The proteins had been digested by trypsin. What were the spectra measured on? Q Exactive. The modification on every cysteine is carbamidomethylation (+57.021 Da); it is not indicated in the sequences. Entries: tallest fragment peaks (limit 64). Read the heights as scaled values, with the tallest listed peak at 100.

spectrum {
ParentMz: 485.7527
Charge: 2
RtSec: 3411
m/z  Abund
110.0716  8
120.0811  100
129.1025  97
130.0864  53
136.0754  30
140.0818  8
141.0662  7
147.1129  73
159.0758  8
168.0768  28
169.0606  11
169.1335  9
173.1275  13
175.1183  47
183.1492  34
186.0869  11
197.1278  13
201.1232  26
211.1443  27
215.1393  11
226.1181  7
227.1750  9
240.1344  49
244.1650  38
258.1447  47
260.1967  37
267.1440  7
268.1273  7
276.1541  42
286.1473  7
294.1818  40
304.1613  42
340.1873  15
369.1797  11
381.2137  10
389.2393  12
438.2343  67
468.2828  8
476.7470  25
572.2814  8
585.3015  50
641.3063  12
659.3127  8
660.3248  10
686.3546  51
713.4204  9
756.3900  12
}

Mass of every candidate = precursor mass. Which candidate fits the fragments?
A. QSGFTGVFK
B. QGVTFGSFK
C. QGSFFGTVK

Best fit: B
b and y ions matched to peaks: 2 for A, 7 for B and 2 for C.

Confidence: 0.99
Assigned peaks:
  120.0811 Imm-F
  129.1025 y1-H2O
  130.0864 y1-NH3
  147.1129 y1
  168.0768 b2-H2O
  169.0606 b2-NH3
  173.1275 int(VT-CO)
  186.0869 b2
  201.1232 int(VT)
  240.1344 int(GVT-H2O)
  258.1447 int(GVT)
  267.1440 b3-H2O
  268.1273 b3-NH3
  294.1818 y2
  369.1797 b4-NH3
  381.2137 y3
  438.2343 y4
  476.7470 precursor-H2O++
  572.2814 b6-H2O
  585.3015 y5
  659.3127 b7-H2O
  686.3546 y6